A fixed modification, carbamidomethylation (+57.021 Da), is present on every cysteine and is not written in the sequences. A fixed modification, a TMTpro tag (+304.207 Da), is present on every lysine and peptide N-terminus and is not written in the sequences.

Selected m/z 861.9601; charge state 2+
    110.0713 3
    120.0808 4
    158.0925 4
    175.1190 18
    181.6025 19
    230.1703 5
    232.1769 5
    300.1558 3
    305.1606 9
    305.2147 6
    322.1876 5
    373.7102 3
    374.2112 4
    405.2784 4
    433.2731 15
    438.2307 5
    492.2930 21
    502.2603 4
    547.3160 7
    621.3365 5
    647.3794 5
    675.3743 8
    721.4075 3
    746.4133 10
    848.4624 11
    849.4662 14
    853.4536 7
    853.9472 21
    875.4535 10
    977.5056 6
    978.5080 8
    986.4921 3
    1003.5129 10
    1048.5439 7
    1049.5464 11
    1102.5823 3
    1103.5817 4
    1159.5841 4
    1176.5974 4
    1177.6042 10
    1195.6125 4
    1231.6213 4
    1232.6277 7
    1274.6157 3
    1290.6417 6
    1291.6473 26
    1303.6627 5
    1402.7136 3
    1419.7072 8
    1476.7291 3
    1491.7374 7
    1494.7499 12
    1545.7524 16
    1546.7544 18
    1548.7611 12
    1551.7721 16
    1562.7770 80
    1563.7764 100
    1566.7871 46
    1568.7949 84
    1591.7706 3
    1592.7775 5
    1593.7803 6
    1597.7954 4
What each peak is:
* 175.1190 = y1 +R
* 322.1876 = y2 +F
* 492.2930 = y4 +AV
* 621.3365 = y5 +E
* 848.4624 = y7 +QV
* 977.5056 = y8 +E
* 1048.5439 = y9 +A
* 1176.5974 = y10 +Q
* 1290.6417 = y11 +N
* 433.2731 = b1 +Q
* 547.3160 = b2 +N
* 675.3743 = b3 +Q
* 746.4133 = b4 +A
* 875.4535 = b5 +E
* 1003.5129 = b6 +Q
* 1102.5823 = b7 +V
* 1231.6213 = b8 +E
* 158.0925 = y1-NH3
* 305.1606 = y2-NH3
* 1159.5841 = y10-NH3
* 986.4921 = b6-NH3
* 405.2784 = a1
* 647.3794 = a3
* 853.4536 = prec-NH3^2+
* 300.1558 = VEA internal
* 120.0808 = immonium F
* 305.2147 = intact tag
* 1103.5817 = b7 13C
Top hit: QNQAEQVEAVFR (firm, 99%)
Calculated monoisotopic mass: 1721.9021 Da; Cleavages seen: 10 of 11; Measured neutral mass: 1721.906 Da; Order taken from the database: A9-V10

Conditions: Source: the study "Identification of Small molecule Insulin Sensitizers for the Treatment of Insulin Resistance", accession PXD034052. This one is from Mus musculus. The study develops a luminescence-based high-throughput assay for GLUT4 translocation and identifies a small-molecule insulin sensitizer that acts through Unc119 proteins, independently of PPAR. Proteomics samples were TMTpro 16-plex labelled, pooled and fractionated, so each run holds a mix of conditions. Sample details: multiplex: pooled TMTpro-16plex channels of mixed experimental conditions. The proteins had been digested by trypsin. The instrument in this experiment was Orbitrap Eclipse; ions were fragmented by HCD.